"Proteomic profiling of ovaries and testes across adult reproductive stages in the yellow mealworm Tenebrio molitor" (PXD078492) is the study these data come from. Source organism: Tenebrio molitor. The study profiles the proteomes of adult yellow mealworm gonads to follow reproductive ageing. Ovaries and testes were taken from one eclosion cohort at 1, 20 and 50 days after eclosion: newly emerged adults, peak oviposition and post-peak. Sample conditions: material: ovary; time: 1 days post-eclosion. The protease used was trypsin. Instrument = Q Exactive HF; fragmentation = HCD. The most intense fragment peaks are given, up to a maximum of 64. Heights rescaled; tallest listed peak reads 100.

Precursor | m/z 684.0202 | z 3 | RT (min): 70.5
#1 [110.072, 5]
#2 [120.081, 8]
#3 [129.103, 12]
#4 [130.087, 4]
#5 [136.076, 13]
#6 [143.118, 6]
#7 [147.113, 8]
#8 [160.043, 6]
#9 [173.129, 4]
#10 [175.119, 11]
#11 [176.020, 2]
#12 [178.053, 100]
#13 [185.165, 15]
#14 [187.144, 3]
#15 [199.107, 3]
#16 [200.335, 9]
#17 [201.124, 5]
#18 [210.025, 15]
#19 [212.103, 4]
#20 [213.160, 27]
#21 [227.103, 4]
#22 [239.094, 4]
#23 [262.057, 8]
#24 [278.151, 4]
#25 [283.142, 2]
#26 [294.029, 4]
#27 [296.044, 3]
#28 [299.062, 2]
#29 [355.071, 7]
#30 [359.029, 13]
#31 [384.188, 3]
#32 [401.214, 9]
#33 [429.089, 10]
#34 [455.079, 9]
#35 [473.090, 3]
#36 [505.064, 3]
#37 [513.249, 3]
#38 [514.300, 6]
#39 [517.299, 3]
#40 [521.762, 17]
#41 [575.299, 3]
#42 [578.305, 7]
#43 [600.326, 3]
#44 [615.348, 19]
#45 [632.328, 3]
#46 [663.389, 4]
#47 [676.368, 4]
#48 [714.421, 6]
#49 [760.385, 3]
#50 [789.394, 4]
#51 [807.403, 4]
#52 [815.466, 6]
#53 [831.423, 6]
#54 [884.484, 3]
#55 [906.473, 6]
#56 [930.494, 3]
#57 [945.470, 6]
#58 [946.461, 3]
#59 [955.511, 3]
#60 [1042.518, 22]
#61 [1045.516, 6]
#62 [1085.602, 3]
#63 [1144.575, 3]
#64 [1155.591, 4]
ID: KDNPPPGTVVDDTVTLPER
Confidence: 99%
Runners-up: n/a
Mods: none
Molecular formula: C88H144N24O32
Calculated monoisotopic mass: 2049.0378 Da
Error: +0.4 ppm
Intensity explained: 18%
Backbone bonds with an ion: 10 of 18
Stretches of unproven order: K1-T8, P17-E18
Ion assignments: y5+ 615.348 | y1+ 175.119 | y3+ 401.214 | y9+ 1045.516 | b9+ 906.473 | y7+ 815.466 | y4+ 514.300 | y6+ 714.421 | b2-NH3+ 227.103 | b8-H2O+ 789.394 | b8+ 807.403 | y10+ 1144.575 | y8+ 930.494 | y3-NH3+ 384.188
Probable second peptide in the scan: IVLPNAQDVAAEK (2+, m/z 684.38): y1+ 147.113 | b2+ 213.160 | y5+ 517.299 | y6+ 632.328 | y7+ 760.385 | y8+ 831.423 | y9+ 945.470 | y10+ 1042.518